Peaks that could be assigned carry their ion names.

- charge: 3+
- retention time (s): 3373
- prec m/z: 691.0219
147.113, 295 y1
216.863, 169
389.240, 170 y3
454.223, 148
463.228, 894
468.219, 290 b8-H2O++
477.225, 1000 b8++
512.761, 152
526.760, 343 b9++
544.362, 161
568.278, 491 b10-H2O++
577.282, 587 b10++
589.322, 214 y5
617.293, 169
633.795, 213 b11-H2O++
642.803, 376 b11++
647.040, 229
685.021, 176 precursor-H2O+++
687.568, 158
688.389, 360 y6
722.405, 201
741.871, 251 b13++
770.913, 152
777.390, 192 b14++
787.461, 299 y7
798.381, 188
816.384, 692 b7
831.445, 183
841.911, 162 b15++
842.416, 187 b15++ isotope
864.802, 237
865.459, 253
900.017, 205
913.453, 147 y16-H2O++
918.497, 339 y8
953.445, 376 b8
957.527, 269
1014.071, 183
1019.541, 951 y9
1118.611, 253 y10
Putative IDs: {"NIDRETSHVTMVVAELEK": "very strong, 99%"}
Modified residues: none | Chemical formula: C87H147N25O31S | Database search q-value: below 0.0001 | Source protein: E3 ubiquitin-protein transferase MAEA (Maea, Q4VC33) | Species: Mus musculus | Neutral mass: 2070.044 Da

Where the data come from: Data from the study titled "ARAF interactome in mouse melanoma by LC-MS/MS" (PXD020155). The sample originates from Mus musculus. Conditions of this sample: strain: NRAS-mutated mouse melanoma cells; material: cultured melanoma cells; medium: HAM F-12 with 10% fetal bovine serum; extract: anti-ARAF immunoprecipitation, on-bead tryptic digest. The protease used was trypsin. Fragmentation by HCD; spectra measured on Q Exactive HF-X.